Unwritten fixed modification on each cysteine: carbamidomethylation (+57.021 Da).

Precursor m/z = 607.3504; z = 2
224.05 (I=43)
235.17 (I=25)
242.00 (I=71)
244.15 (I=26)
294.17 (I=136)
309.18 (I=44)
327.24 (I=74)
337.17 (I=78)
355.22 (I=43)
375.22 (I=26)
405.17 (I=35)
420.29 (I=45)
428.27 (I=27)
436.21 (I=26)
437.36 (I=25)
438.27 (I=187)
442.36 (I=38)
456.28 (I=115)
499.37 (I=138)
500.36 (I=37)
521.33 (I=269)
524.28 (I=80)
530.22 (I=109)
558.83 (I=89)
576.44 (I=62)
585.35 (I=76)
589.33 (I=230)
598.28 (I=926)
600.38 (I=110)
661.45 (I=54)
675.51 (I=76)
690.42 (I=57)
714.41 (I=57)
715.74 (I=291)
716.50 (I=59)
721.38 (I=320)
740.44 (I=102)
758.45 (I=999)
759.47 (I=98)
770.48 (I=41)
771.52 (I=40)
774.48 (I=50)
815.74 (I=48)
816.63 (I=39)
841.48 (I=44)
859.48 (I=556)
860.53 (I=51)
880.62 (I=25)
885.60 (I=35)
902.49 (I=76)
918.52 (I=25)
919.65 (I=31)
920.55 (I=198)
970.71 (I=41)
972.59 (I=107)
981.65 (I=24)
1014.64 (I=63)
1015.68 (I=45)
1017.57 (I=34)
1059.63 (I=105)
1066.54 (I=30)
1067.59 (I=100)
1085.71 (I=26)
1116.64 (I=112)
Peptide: PVDKVVGFQPK
Chance of being right: 99%
Could also be: nothing close
Backbone bonds with an ion: 8 of 10 | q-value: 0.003 | Organism: Staphylococcus aureus
Labelled peaks:
224.05 (I=43) none
235.17 (I=25) none
242.00 (I=71) none
244.15 (I=26) y2
294.17 (I=136) b3-H2O
309.18 (I=44) none
327.24 (I=74) none
337.17 (I=78) none
355.22 (I=43) y3-NH3
375.22 (I=26) none
405.17 (I=35) none
420.29 (I=45) none
428.27 (I=27) none
436.21 (I=26) none
437.36 (I=25) none
438.27 (I=187) none
442.36 (I=38) none
456.28 (I=115) none
499.37 (I=138) none
500.36 (I=37) none
521.33 (I=269) b5-H2O
524.28 (I=80) none
530.22 (I=109) none
558.83 (I=89) y10++
576.44 (I=62) y5
585.35 (I=76) none
589.33 (I=230) none
598.28 (I=926) parent-H2O++
600.38 (I=110) none
661.45 (I=54) none
675.51 (I=76) y6
690.42 (I=57) none
714.41 (I=57) none
715.74 (I=291) none
716.50 (I=59) none
721.38 (I=320) none
740.44 (I=102) none
758.45 (I=999) none
759.47 (I=98) none
770.48 (I=41) none
771.52 (I=40) none
774.48 (I=50) y7
815.74 (I=48) none
816.63 (I=39) none
841.48 (I=44) none
859.48 (I=556) none
860.53 (I=51) none
880.62 (I=25) none
885.60 (I=35) y8-NH3
902.49 (I=76) y8
918.52 (I=25) none
919.65 (I=31) none
920.55 (I=198) none
970.71 (I=41) b9
972.59 (I=107) none
981.65 (I=24) none
1014.64 (I=63) none
1015.68 (I=45) none
1017.57 (I=34) y9
1059.63 (I=105) none
1066.54 (I=30) none
1067.59 (I=100) b10
1085.71 (I=26) none
1116.64 (I=112) y10

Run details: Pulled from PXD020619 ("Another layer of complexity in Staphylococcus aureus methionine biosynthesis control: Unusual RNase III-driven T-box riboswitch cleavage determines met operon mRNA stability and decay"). The material is from Staphylococcus aureus subsp. aureus str. Newman. Experimental condition: strain: Newman; material: cells; medium: chemically defined medium without methionine; treatment: methionine addition after methionine deprivation; dose: 10 mM methionine. The enzyme used for digestion was trypsin. The fragment scans are low resolution (about ±0.5 m/z).